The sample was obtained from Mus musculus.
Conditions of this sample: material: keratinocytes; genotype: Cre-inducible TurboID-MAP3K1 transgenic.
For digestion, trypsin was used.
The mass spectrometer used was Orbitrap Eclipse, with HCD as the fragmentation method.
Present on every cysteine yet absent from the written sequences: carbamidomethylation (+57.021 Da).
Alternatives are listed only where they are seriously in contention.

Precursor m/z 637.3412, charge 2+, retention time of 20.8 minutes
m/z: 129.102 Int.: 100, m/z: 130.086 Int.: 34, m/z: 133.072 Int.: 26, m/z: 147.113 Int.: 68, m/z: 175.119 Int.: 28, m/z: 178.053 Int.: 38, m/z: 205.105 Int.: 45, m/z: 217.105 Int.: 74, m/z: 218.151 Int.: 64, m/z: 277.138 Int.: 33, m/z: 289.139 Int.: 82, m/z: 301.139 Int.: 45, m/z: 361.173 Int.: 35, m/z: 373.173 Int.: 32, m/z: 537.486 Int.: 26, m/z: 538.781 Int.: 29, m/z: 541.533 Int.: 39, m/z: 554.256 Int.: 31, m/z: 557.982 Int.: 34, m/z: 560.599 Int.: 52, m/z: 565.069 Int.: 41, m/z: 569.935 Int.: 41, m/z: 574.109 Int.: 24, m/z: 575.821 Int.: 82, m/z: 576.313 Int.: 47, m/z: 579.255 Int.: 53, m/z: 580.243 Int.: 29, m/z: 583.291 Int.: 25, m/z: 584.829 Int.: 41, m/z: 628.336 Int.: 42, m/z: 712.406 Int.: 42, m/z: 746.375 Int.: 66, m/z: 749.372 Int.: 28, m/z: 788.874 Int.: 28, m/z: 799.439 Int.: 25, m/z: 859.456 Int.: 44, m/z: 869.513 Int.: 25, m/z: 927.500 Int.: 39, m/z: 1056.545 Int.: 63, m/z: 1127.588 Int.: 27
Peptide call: LREIAESQEAK
Certainty: 99%
Theoretical neutral mass: 1272.6674 Da
Mass error: +0.4 ppm
Share of listed intensity explained: 31%
Residues the ladder does not order: L1-E6
Matched peaks: 147.113 = y1 | 218.151 = y2 | 712.406 = b6 | 799.439 = b7 | 927.500 = b8 | 1056.545 = b9 | 1127.588 = b10 | 129.102 = y1-H2O | 130.086 = y1-NH3 | 373.173 = y7-NH3²⁺ | 628.336 = parent-H2O²⁺